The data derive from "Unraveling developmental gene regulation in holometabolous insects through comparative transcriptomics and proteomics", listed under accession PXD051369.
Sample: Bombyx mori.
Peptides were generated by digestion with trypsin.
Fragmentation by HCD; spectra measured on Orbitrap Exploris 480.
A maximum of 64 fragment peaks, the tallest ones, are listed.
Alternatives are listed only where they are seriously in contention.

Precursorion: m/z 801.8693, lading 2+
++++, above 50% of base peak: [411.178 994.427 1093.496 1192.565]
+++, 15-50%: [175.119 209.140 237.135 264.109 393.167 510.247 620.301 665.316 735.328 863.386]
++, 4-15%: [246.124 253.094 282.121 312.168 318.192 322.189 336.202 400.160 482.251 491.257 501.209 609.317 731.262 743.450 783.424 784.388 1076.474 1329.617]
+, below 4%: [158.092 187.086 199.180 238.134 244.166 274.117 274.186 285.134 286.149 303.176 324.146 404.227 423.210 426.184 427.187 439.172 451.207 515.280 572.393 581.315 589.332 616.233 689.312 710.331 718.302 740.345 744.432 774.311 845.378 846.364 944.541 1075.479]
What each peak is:
- y1-17, 158.092
- y1, 175.119
- internal HV-28, 209.140
- internal HV, 237.135
- a2, 246.124
- b2, 274.117
- y2-17, 286.149
- y2, 303.176
- internal WH, 324.146
- internal HVV, 336.202
- b3-18, 393.167
- y3, 404.227
- b3, 411.178
- a4, 482.251
- y4, 491.257
- b4, 510.247
- b5, 609.317
- y5, 620.301
- y11^2, 665.316
- y6-17, 718.302
- y6, 735.328
- y7-18, 845.378
- y7-17, 846.364
- y7, 863.386
- y8, 994.427
- y9-18, 1075.479
- y9-17, 1076.474
- y9, 1093.496
- y10, 1192.565
- y11, 1329.617
Candidate: SWHVVMQDESTQR - 99%
PTMs: none; Formula: C67H103N21O23S; Error: -1.0 ppm; Bonds covered: 11 of 12; Measured neutral mass: 1601.724 Da; Order not fixed by the main ion series: S1-W2